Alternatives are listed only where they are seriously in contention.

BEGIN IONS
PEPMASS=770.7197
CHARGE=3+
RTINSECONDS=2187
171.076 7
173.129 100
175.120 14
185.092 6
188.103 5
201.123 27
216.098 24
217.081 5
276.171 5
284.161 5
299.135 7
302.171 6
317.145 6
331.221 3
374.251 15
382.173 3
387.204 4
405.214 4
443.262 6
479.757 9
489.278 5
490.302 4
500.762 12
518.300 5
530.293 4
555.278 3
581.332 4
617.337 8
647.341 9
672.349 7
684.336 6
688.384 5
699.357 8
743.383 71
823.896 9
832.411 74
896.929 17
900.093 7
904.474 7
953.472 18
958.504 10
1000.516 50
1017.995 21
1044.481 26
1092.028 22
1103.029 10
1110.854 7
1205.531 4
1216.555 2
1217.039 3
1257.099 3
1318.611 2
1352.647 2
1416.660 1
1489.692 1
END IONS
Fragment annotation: 175.120 is y_1; 276.171 is b_2; 299.135 is int(PGGS); 331.221 is y_2; 387.204 is b_3-H2O; 405.214 is b_3; 479.757 is y_9²⁺; 490.302 is a_4; 518.300 is b_4; 647.341 is b_5; 823.896 is y_16-NH3²⁺; 832.411 is y_16²⁺; 896.929 is y_17²⁺; 953.472 is y_18²⁺; 958.504 is y_9; 1017.995 is y_19²⁺; 1352.647 is b_12; 1489.692 is b_14-NH3
Candidate sequences:
#1 KFEIEPPSSAHEPGGSLSERR [probable]
Modifications: none | Elemental formula: C99H156N30O34 | Theoretical neutral mass: 2309.1400 Da | Precursor error: -1.2 ppm | Bond coverage: 7 of 20 | Taxon: Mus musculus

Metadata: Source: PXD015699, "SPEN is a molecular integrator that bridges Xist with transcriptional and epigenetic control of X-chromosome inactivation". Species sampled: Mus musculus. The sample: material: nuclear extract; extract: GFP-trap immunoprecipitate. The digestion used trypsin. The fragmentation method was HCD, and the measurements were made on Q Exactive HF-X.